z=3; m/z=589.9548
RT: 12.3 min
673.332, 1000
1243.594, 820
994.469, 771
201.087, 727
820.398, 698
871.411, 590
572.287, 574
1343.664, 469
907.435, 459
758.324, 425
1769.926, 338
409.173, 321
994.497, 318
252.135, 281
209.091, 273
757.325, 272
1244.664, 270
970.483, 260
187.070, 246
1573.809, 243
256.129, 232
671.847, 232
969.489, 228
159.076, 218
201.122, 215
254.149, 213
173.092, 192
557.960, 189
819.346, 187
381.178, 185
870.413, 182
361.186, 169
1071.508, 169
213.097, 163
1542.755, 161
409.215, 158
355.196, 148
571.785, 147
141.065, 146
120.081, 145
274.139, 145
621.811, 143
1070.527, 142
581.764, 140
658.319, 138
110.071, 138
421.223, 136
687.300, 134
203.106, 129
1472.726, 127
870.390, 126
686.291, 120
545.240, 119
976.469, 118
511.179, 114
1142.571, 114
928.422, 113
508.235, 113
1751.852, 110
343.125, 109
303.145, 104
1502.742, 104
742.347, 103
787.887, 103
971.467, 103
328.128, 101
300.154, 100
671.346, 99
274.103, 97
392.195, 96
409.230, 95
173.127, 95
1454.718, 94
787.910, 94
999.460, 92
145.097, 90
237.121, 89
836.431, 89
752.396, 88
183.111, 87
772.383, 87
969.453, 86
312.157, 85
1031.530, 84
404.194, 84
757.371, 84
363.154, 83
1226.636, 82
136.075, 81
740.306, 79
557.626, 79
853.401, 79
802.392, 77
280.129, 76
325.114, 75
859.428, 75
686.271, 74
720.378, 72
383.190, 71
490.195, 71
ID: EPAEVTATVLASRDDHG, very likely
Mods: none | Explained intensity: 12% | Bonds covered: 9 of 16 | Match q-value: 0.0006 | From protein: Intercellular adhesion molecule 3 (ICAM3, P32942) | Position in protein: 169-185 | Species: Homo sapiens | Precursor neutral mass: 1766.843 Da | Residues whose order the peaks leave open: E1-E4, T6-A7, S12-D14, H16-G17
What each peak is:
Imm-H: 110.071
b2-18: 209.091
y2: 213.097
b3-18: 280.129
y3: 328.128
b4-18: 409.173
y12^2+: 621.811
y13^2+: 671.346
y6: 686.291
y7-17: 740.306
y7: 757.325
y8: 870.413
y9: 969.489
y10: 1070.527

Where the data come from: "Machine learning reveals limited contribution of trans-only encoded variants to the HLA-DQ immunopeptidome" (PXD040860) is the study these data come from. Origin (species): Homo sapiens. Sample details: run type: fraction series; strain: IHW09090; material: HLA-homozygous B lymphoblastoid cells; medium: RPMI with 15% fetal bovine serum and sodium pyruvate; extract: HLA-DQ-bound peptides (SPVL3 antibody affinity eluate); fraction: RP-HPLC fraction 19. Enzyme field: none; sample not digested. The experiment used TripleTOF 5600 as its mass spectrometer.